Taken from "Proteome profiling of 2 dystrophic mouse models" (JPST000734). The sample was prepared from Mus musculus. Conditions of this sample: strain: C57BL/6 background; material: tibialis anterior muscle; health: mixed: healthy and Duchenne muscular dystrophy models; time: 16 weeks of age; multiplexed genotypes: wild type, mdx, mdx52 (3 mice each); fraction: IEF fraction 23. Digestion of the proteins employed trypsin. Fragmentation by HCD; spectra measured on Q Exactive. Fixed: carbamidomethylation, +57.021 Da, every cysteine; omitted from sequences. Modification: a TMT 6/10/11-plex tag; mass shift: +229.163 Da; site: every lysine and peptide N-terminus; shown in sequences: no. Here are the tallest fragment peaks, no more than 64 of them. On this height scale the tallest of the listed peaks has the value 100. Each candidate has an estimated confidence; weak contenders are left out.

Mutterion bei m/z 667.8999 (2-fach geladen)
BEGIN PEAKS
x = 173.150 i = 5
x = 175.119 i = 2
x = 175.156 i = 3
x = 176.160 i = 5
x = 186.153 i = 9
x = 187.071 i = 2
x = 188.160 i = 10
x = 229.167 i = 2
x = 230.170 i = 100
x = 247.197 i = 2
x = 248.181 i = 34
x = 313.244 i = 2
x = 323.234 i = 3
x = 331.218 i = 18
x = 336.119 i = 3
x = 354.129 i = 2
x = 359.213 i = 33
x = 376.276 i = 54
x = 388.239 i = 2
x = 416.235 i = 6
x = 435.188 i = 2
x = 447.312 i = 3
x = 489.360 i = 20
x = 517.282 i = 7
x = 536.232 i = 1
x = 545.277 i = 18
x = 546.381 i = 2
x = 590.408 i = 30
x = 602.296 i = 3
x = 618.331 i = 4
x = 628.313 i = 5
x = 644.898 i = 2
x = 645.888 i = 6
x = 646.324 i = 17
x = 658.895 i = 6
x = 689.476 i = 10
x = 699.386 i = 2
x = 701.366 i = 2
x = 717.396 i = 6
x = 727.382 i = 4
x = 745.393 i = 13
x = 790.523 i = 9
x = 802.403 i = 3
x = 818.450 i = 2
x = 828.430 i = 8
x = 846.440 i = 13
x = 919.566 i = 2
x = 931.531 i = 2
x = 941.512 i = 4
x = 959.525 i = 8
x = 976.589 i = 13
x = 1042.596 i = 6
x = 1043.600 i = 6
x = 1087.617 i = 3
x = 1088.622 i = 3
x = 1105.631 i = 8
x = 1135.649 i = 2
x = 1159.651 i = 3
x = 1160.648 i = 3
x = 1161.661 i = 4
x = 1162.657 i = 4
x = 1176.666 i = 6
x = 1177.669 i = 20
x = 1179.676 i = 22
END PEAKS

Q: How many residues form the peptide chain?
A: Residues: 8.

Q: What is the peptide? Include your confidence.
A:
  EGETVTLK, probability 99%

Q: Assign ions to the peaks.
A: 376.28 (y1+ +K), 489.36 (y2+ +L), 590.41 (y3+ +T), 689.48 (y4+ +V), 790.52 (y5+ +T), 919.57 (y6+ +E), 976.59 (y7+ +G), 359.21 (b1+ +E), 416.24 (b2+ +G), 545.28 (b3+ +E), 646.32 (b4+ +T), 745.39 (b5+ +V), 846.44 (b6+ +T), 959.53 (b7+ +L), 628.31 (b4-H2O+), 727.38 (b5-H2O+), 828.43 (b6-H2O+), 941.51 (b7-H2O+), 331.22 (a1+), 388.24 (a2+), 517.28 (a3+), 618.33 (a4+), 717.40 (a5+), 818.45 (a6+), 931.53 (a7+), 658.90 (parent-H2O++), 187.07 (int(GE)), 230.17 (tag ion)

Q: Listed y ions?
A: y1, y2, y3, y4, y5, y6 and y7.

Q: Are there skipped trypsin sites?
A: The peptide contains none.

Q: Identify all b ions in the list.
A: b1, b2, b3, b4, b5, b6 and b7.

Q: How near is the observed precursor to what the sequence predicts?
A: The m/z calculates to 667.9002, so the error is -0.5 ppm.